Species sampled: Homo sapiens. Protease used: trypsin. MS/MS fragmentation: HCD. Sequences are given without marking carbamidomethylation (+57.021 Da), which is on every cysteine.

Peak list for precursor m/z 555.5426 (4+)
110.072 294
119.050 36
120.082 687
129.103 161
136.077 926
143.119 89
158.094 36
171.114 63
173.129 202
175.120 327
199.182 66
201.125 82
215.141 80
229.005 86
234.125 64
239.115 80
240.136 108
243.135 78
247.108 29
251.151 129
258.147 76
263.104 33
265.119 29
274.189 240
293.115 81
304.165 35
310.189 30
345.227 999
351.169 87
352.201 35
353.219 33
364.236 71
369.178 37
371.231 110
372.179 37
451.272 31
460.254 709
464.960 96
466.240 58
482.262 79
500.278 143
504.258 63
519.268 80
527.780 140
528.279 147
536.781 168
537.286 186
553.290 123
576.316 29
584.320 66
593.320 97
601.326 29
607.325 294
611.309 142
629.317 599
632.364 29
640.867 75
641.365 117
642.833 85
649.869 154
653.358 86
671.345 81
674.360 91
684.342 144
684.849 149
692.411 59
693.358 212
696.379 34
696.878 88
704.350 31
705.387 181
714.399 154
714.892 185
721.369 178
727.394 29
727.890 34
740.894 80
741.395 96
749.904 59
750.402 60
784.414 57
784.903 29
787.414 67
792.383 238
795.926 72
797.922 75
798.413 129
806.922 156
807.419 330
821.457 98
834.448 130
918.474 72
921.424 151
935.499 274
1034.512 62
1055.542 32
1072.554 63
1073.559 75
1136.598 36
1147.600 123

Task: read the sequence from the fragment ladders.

Precursor at m/z 555.5426 and 4+, hence neutral mass 2218.141 Da.

From a start of water plus a proton (19.018), the y ions read from the C-terminal end:
y1 175.120: +156.102 = R
y2 274.189: +99.069 = V
y3 345.227: +71.038 = A
y4 460.254: +115.027 = D
y5 607.325: +147.071 = F
y6 721.369: +114.044 = N
y7 834.448: +113.079 = L/I
y8 935.499: +101.051 = T
y9 1072.554: +137.055 = H
MH+ minus the last y ion: 1146.59 = a gap, left open

b ladder from the N-terminus, baseline proton = 1.007:
b2 258.147: +257.140 = a gap that fits E + K, or R + T (order open)
b3 371.231: +113.084 = L/I
b4 500.278: +129.047 = E
b5 629.317: +129.039 = E
b6 792.383: +163.066 = Y
b7 921.424: +129.041 = E
b8 1034.512: +113.088 = L/I
b9 1147.600: +113.088 = L/I

The steps fix <257.140>LEEYELLHTLNFDAVR, where a mass stands for residues that they leave open. Leu and Ile weigh the same, so both are written L.

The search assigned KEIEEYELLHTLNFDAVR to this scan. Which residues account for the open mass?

KE accounts for the 257.140 gap (calc. 257.138).
Total: 2218.127 Da calculated, 2218.141 Da from the precursor.

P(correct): 99%
Peak assignments: {"110.072": "Imm-H", "120.082": "Imm-F", "136.077": "Imm-Y", "143.119": "internal AV-CO", "158.094": "y1-NH3", "171.114": "internal AV", "175.120": "y1", "215.141": "internal TL", "239.115": "internal HT", "240.136": "b2-H2O", "243.135": "internal EI", "251.151": "internal LH", "258.147": "b2", "263.104": "internal FD", "265.119": "internal EY-CO", "274.189": "y2", "293.115": "internal EY", "304.165": "y5^2", "345.227": "y3", "352.201": "internal LHT", "353.219": "b3-H2O", "364.236": "internal LLH", "371.231": "b3", "372.179": "internal EIE", "460.254": "y4", "466.240": "internal HTLN", "482.262": "b4-H2O", "500.278": "b4", "527.780": "y9-H2O^2", "528.279": "y9-H2O^2 M+1", "536.781": "y9^2", "537.286": "y9^2 M+1", "584.320": "y10-H2O^2", "593.320": "y10^2", "601.326": "a5", "607.325": "y5", "611.309": "b5-H2O", "629.317": "b5", "640.867": "y11-H2O^2", "641.365": "y11-H2O^2 M+1", "642.833": "b10^2", "649.869": "y11^2", "684.342": "b11-H2O^2", "684.849": "b11-NH3^2", "693.358": "b11^2", "704.350": "y6-NH3", "705.387": "y12-H2O^2", "714.399": "y12^2", "721.369": "y6", "740.894": "b12-H2O^2", "741.395": "b12-H2O^2 M+1", "749.904": "b12^2", "750.402": "b12^2 M+1", "787.414": "y13-NH3^2", "792.383": "b6", "795.926": "y13^2", "797.922": "b13-H2O^2", "798.413": "b13-NH3^2", "806.922": "b13^2", "834.448": "y7", "918.474": "y8-NH3", "921.424": "b7", "935.499": "y8", "1034.512": "b8", "1055.542": "y9-NH3", "1072.554": "y9", "1073.559": "y9 M+1", "1147.600": "b9"}